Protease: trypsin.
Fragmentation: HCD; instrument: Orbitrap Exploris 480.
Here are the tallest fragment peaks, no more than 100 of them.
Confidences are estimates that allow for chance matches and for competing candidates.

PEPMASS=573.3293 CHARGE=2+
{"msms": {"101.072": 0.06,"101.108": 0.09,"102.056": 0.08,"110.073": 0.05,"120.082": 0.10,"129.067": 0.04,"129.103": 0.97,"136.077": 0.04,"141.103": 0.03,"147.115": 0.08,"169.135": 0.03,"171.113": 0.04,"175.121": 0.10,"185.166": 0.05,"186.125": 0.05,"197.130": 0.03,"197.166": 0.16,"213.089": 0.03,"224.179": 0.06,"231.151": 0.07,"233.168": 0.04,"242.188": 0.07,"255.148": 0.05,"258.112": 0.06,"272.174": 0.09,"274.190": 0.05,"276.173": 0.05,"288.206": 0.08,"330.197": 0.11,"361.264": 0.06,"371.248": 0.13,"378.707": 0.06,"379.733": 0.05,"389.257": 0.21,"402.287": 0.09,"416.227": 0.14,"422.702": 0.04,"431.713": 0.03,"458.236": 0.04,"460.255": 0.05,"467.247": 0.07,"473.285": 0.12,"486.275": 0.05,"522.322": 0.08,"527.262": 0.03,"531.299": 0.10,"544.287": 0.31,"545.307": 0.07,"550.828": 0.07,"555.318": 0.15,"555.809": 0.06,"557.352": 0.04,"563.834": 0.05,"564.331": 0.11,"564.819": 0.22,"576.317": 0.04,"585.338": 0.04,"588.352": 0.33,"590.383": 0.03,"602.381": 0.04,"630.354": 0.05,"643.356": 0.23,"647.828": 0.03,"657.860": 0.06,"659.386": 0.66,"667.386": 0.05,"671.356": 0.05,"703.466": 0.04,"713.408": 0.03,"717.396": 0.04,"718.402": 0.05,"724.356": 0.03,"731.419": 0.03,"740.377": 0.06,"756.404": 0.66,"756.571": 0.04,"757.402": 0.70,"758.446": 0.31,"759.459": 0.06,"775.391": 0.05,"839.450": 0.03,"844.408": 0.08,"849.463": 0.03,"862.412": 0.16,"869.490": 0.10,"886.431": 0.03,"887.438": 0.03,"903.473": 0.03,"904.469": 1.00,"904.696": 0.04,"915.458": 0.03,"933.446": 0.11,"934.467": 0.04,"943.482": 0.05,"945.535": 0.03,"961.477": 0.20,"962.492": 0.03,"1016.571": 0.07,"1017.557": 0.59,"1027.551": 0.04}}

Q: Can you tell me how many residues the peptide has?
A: The peptide has 10 residues.

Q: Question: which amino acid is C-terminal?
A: R, that is, arginine.

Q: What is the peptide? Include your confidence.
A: KLFNVQGSPR (99%)

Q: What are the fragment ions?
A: immonium Q at 101.072, a1 at 101.108, immonium F at 120.082, y1 at 175.121, b2-18 at 224.179, b2 at 242.188, y2-17 at 255.148, y2 at 272.174, a3 at 361.264, b3-18 at 371.248, b3 at 389.257, y4 at 416.227, b9^2 at 486.275, y5-17 at 527.262, y5 at 544.287, parent-17^2 at 564.819, b5-17 at 585.338, y6 at 643.356, b6-17 at 713.408, y7-17 at 740.377, y7 at 757.402, y8-17 at 887.438, y8 at 904.469, y9 at 1017.557
Apparently also in the isolation window: KFIPADGGIAR/2 at m/z 572.83, with b2 at 276.173, y5 at 473.285, b5 at 557.352, y8 at 756.404, y9 at 869.490